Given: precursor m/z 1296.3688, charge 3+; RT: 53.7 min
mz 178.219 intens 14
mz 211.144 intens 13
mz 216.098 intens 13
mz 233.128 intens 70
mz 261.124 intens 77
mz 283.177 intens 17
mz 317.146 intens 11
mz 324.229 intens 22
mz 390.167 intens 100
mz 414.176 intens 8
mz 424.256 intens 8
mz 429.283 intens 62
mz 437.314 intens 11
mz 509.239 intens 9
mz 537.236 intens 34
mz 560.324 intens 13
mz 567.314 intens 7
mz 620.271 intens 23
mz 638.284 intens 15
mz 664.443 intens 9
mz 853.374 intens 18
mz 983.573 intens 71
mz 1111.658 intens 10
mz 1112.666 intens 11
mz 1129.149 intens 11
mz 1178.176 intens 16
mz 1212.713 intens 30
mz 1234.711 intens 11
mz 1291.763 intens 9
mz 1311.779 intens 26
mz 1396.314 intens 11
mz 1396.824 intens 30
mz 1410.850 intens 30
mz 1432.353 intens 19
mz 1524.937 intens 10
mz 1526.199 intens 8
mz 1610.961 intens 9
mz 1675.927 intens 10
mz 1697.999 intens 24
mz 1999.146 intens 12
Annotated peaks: [(211.144, "internal-PL"), (216.098, "internal-TN"), (233.128, "a2+"), (261.124, "b2+"), (283.177, "internal-PGK"), (317.146, "internal-TNT"), (324.229, "internal-PLL"), (390.167, "b3+"), (424.256, "internal-PAAAI"), (429.283, "y4+"), (437.314, "internal-PLLI"), (509.239, "a4+"), (537.236, "b4+"), (560.324, "y5+"), (620.271, "b5-H2O+"), (638.284, "b5+"), (853.374, "b7+"), (983.573, "y10+"), (1111.658, "y11+"), (1112.666, "y11+ 13C"), (1178.176, "y24++"), (1212.713, "y12+"), (1234.711, "y25++"), (1311.779, "y13+"), (1396.314, "y28++"), (1396.824, "y28++ 13C"), (1410.850, "y14+"), (1610.961, "y16+"), (1675.927, "y34++"), (1697.999, "y17+"), (1999.146, "y20+")]
Candidates:
- (+26)-SFEFTNTGDAPLLIVGAESTLSSIVVTKPAAAIMPGKK, 40%

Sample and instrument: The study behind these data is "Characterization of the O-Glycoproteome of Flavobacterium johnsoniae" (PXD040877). The sample derives from Flavobacterium johnsoniae UW101. Experimental condition: strain: UW101; extract: SDS-PAGE gel bands, trypsin digest. The proteins had been digested by trypsin. The peptides were measured on Orbitrap Fusion Lumos.